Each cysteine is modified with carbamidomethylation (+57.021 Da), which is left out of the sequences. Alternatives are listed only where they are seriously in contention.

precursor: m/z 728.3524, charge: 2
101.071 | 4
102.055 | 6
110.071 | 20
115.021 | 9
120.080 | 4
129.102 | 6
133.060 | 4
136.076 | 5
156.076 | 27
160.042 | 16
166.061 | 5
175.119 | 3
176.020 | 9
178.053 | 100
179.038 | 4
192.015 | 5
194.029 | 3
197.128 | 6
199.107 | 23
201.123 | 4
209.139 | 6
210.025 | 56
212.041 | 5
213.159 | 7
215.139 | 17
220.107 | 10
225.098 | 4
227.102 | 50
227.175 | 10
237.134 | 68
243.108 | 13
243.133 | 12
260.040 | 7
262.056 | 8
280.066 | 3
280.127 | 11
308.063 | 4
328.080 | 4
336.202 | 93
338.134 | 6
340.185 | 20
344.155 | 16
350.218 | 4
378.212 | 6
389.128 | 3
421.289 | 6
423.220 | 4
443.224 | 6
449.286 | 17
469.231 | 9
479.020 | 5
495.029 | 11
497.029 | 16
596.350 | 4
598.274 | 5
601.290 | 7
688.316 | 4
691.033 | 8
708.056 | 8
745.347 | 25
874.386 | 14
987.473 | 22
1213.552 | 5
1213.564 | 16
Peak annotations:
imm(E): 102.055
imm(H): 110.071
y1: 156.076
a2: 215.139
y2-H2O: 225.098
y2: 243.108
b2: 243.133
b3: 340.185
y3: 344.155
y4: 443.224
b4: 469.231
y12-H2O 2+: 598.274
y6: 601.290
y7: 688.316
y8: 745.347
y9: 874.386
y10: 987.473
y12: 1213.564
Proposed peptides:
* IEPELEGSSAVTSH (almost certain)
Mods: none | Chemical formula: C61H98N16O25 | Monoisotopic mass: 1454.6889 Da | Error: +0.9 ppm | Matched intensity: 27% | Backbone bonds with an ion: 11 of 13 | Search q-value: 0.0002 | Protein match: Glucose-6-phosphate isomerase (Gpi, P06745) | Position in protein: 525-538 | Stretches of unproven order: I1-E2, S9-A10

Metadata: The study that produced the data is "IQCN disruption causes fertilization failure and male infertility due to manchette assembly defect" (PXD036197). The analysed material came from Mus musculus. Experimental condition: strain: C57BL/6J; material: testis; time: 8 weeks of age; extract: calmodulin immunoprecipitation eluate. Digest: trypsin. Analysis was carried out on Q Exactive HF. Note that fragments of known charge are reported as if singly charged.